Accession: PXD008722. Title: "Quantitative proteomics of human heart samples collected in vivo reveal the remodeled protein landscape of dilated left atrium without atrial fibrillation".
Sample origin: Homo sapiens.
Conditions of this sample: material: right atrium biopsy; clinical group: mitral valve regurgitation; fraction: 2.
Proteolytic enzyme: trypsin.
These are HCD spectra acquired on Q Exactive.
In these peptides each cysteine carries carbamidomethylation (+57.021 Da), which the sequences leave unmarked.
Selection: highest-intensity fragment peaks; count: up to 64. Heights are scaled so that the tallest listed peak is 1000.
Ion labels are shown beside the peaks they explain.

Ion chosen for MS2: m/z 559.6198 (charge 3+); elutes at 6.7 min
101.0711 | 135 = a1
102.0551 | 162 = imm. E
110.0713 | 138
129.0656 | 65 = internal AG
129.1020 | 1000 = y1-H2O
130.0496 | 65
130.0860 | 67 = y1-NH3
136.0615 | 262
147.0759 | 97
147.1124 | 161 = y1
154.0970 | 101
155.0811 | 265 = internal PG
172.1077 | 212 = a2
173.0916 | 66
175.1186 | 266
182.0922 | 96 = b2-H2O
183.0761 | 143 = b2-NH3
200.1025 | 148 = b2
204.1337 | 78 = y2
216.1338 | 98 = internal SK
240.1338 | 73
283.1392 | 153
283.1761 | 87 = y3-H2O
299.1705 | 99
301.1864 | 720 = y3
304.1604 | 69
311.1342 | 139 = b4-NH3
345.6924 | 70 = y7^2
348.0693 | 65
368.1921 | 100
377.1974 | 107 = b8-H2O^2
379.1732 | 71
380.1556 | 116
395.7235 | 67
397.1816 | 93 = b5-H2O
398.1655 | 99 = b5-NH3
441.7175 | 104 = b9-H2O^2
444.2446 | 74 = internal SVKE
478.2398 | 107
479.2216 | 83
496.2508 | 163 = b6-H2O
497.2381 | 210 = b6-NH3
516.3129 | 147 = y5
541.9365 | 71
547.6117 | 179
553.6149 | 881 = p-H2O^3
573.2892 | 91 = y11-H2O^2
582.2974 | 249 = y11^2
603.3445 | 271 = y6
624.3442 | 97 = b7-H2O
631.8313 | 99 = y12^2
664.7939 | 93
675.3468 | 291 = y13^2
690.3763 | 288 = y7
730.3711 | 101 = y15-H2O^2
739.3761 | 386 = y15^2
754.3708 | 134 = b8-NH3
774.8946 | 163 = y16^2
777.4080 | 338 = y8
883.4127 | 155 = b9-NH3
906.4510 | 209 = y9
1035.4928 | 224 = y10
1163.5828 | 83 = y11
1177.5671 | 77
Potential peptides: {"QAGASVKEESSSSKPGK": 0.99}
PTMs: none
Monoisotopic mass: 1675.8377 Da
Mass error: -0.1 ppm